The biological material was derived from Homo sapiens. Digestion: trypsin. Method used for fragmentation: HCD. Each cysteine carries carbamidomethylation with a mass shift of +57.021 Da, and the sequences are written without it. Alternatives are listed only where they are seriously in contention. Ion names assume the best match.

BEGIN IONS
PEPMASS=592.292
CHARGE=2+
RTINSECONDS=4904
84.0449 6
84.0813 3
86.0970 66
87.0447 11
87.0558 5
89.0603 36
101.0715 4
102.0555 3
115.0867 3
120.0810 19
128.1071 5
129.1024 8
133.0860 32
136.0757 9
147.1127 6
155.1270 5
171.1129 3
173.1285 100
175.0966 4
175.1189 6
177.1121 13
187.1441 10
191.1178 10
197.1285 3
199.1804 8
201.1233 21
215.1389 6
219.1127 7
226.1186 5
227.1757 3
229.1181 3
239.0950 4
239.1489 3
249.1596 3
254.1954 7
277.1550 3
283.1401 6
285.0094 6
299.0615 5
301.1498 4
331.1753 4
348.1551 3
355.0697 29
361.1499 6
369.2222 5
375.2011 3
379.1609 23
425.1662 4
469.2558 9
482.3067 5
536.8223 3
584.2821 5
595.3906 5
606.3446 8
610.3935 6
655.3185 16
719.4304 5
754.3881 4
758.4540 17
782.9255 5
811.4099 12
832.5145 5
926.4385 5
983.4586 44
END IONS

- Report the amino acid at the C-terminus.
  R (arginine).

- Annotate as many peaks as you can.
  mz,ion
175.12,y_1 +R
469.26,y_3 +FF
584.28,y_4 +D
655.32,y_5 +A
754.39,y_6 +V
811.41,y_7 +G
926.44,y_8 +N[Deamidated]
983.46,y_9 +G
201.12,b_2 +SI
173.13,a_2
171.11,internal-IG
86.10,imm L/I
120.08,imm F

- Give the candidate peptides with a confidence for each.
  SIGN[Deamidated]GVADFFR
Probability correct: 0.99
Other contenders: none

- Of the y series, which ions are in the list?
  y1, y3, y4, y5, y6, y7, y8 and y9.